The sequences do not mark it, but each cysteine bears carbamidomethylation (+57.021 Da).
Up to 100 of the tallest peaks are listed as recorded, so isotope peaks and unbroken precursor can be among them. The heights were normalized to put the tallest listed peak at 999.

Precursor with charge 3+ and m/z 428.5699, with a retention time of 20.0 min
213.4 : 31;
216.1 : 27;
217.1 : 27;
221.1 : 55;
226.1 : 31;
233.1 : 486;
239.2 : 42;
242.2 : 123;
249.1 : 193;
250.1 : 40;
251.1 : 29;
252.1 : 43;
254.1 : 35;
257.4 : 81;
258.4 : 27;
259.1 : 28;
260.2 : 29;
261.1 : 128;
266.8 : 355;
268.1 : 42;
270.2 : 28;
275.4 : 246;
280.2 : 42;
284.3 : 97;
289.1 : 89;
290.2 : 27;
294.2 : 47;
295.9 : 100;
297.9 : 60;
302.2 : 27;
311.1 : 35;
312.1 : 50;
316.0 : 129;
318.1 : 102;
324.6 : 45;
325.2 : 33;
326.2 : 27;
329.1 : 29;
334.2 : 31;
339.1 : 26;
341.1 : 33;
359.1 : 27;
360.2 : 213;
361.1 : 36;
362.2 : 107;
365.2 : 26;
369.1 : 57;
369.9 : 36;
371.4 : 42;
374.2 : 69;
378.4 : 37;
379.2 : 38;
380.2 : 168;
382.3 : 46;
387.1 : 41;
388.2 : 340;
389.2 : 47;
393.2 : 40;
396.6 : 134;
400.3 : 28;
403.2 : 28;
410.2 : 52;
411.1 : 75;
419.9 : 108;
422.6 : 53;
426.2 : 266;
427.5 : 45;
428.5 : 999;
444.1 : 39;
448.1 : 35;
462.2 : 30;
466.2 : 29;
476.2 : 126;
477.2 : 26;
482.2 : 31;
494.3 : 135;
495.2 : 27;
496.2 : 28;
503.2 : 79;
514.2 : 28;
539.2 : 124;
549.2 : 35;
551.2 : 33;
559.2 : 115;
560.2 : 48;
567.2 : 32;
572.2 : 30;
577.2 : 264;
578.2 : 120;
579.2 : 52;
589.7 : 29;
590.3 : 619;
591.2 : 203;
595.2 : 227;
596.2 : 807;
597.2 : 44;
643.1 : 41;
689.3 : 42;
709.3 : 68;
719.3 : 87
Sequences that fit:
- EHINTVSDLKK [99%]
Molecular formula: C55H94N16O19 | Mass error: -0.2 ppm | Source protein: Glycine betaine/carnitine/choline-binding protein OpuCC (opuCC, O32243) | Residues: 149-159 | Protein's organism: Bacillus subtilis | Precursor neutral mass: 1282.688 Da
Interpreted peaks: 289.1 (b5-H2O^2), 295.9 (y5^2), 362.2 (b3-H2O), 380.2 (b3), 388.2 (y3), 389.2 (y3 iso1), 476.2 (b4-H2O), 494.3 (b4), 495.2 (b4 iso1), 503.2 (y4), 590.3 (y5), 591.2 (y5 iso1), 595.2 (b5), 689.3 (y6)

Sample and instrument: The sample material stems from Bacillus subtilis subsp. subtilis NCIB 3610 = ATCC 6051 = DSM 10. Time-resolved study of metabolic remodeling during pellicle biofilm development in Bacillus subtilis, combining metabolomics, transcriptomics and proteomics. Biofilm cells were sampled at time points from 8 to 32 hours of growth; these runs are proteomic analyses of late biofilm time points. Experimental condition: strain: NCIB 3610; material: pellicle biofilm cells; time: 28 h. Digest: trypsin. Fragmentation: HCD. MS2 resolution: low (0.5 m/z tolerance).